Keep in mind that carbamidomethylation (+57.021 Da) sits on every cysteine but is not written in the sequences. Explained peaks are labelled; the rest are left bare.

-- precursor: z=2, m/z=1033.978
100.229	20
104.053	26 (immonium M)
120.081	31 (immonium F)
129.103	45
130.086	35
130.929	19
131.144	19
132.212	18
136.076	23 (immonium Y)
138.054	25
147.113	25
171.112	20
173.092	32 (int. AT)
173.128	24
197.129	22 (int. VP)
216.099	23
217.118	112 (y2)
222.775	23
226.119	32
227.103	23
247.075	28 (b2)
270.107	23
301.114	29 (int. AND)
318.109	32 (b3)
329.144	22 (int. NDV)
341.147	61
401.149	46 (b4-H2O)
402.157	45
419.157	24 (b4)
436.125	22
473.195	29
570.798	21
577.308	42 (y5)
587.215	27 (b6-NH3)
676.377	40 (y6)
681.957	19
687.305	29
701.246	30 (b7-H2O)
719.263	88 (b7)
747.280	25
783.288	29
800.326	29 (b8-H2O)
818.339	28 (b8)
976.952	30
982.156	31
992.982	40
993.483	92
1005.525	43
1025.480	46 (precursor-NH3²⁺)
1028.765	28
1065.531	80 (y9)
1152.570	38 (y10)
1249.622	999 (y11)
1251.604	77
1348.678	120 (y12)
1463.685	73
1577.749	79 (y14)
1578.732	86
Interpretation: MDATANDVPSPYEVRGFPT (prob. 0.99)
Chemical formula: C90H135N23O31S
Theoretical neutral mass: 2065.9415 Da
Intensity explained: 64%
Bonds covered: 11 of 18
Source protein: Protein disulfide-isomerase A3 (PDIA3, P30101)

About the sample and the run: Sample origin: Homo sapiens. Sample details: method: Q Exactive, LC-MS/MS. Fragmentation mode: HCD.